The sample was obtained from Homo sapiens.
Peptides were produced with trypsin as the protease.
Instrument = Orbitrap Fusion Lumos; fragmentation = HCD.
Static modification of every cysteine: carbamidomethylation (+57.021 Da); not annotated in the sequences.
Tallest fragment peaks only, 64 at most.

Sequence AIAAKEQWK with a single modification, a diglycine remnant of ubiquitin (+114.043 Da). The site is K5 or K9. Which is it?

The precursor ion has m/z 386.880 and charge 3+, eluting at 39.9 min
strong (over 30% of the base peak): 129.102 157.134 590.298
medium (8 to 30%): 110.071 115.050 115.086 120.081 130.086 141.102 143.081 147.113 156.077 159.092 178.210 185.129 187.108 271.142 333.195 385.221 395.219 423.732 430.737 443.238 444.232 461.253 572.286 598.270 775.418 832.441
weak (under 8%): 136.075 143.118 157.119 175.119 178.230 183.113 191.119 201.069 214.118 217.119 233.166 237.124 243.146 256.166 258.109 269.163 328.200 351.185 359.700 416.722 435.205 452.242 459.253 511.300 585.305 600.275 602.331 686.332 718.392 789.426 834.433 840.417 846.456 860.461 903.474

y1 at 147.113, y2 at 333.195 and y4 at 590.298 can be matched with the modification on K5, but not with it on K9. Result: site K5, AIAAK(+114.04)EQWK.

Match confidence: near certain
Fragment annotation: AA-CO internal = 115.086, y1-H2O = 129.102, y1-NH3 = 130.086, AA internal = 143.081, y1 = 147.113, a2 = 157.134, imm. W = 159.092, b2 = 185.129, b3 = 256.166, EQ internal = 258.109, y2 = 333.195, AAK(+114.04) internal = 385.221, y5++ = 416.722, y6-H2O++ = 443.238, y3-NH3 = 444.232, y6++ = 452.242, y3 = 461.253, y4-H2O = 572.286, y4 = 590.298, K(+114.04)EQW internal = 686.332, y5 = 832.441, y6 = 903.474